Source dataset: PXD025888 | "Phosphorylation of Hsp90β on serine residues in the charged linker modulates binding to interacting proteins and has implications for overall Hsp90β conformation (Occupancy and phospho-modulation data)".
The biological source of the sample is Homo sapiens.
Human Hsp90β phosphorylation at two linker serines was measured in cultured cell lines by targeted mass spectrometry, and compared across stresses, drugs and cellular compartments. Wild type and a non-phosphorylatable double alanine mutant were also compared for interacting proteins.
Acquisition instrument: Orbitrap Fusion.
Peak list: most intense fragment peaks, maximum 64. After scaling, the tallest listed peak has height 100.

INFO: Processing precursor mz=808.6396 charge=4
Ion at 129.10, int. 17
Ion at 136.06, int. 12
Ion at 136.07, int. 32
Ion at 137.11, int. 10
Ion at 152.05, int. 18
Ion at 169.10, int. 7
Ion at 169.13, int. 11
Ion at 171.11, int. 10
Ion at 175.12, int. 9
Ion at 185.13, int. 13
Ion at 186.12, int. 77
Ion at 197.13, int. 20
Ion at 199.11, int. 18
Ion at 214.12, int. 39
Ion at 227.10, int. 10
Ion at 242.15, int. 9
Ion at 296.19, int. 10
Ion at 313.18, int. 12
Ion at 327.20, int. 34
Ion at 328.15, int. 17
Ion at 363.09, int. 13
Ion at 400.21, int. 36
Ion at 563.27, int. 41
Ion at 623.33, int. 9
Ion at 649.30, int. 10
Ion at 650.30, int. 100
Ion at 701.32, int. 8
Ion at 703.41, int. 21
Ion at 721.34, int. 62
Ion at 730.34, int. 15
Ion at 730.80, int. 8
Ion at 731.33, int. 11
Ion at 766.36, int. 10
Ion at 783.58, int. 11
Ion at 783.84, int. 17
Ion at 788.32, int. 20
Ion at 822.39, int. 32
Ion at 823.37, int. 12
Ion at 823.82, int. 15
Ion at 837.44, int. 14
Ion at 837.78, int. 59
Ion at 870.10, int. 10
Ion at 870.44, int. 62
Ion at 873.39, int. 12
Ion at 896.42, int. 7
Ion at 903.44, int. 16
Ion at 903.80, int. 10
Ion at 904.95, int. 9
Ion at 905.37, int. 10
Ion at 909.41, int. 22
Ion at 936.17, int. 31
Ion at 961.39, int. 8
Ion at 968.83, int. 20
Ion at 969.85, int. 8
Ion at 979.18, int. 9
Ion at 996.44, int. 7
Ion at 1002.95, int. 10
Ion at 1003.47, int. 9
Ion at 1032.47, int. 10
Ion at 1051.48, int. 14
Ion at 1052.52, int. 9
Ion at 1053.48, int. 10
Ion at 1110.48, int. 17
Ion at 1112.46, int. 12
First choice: NVLLNSLQK(+8.01)EDK(+8.01)S(+79.97)PETGTAGGSSTASYSAGR(+10.01) (tentative, 50%); else NVLLNS(+79.97)LQK(+8.01)EDK(+8.01)SPETGTAGGSSTASYSAGR(+10.01) (tentative, 40%)
Protein match: Biorientation of chromosomes in cell division protein 1-like 1 (BOD1L1, Q8NFC6)
Protein positions: 2463-2493
Taxon: Homo sapiens
Fragment assignments for the leading candidate:
m/z 136.07: immonium Y
m/z 185.13: y1
m/z 186.12: a2
m/z 199.11: int. PE-CO
m/z 214.12: b2
m/z 227.10: int. PE
m/z 242.15: y2
m/z 313.18: y3
m/z 327.20: b3
m/z 328.15: int. PET
m/z 400.21: y4
m/z 563.27: y5
m/z 623.33: b6-H2O
m/z 650.30: y6
m/z 721.34: y7
m/z 822.39: y8
m/z 896.42: b15(2+)
m/z 909.41: y9
m/z 996.44: y10
m/z 1052.52: b19-H2O(2+)
m/z 1053.48: y11
m/z 1110.48: y12